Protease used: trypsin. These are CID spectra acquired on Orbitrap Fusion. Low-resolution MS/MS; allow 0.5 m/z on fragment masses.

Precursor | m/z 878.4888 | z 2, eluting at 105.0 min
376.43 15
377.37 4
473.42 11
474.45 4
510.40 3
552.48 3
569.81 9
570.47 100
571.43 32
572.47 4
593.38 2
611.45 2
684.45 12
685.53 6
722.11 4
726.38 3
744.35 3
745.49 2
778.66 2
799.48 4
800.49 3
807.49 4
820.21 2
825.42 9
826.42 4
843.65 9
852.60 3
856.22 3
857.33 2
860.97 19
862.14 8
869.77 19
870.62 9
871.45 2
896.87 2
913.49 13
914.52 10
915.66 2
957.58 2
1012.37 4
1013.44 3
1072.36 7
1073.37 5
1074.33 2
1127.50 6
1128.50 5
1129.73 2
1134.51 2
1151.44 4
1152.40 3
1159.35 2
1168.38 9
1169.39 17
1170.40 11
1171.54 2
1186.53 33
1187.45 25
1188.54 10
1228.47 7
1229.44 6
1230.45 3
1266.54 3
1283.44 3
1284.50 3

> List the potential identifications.
VTITLTDVNDNPPK(tmt)
Certainty: secure

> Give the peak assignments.
376.43 y1, 377.37 y1 iso1, 473.42 y2, 474.45 y2 iso1, 510.40 b5-H2O, 552.48 y3-H2O, 570.47 y3, 571.43 y3 iso1, 611.45 b6-H2O, 684.45 y4, 685.53 y4 iso1, 722.11 y11(2+), 726.38 b7-H2O, 744.35 b7, 778.66 y12(2+), 799.48 y5, 825.42 b8-H2O, 826.42 b8-H2O iso1, 843.65 b8, 869.77 prec-H2O(2+), 913.49 y6, 957.58 b9, 1072.36 b10, 1073.37 b10 iso1, 1127.50 y8, 1128.50 y8 iso1, 1186.53 b11, 1187.45 b11 iso1, 1266.54 b12-NH3

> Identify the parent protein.
Cadherin-11 (Cdh11, P55288), residues 254 to 267.

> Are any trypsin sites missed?
The peptide contains none.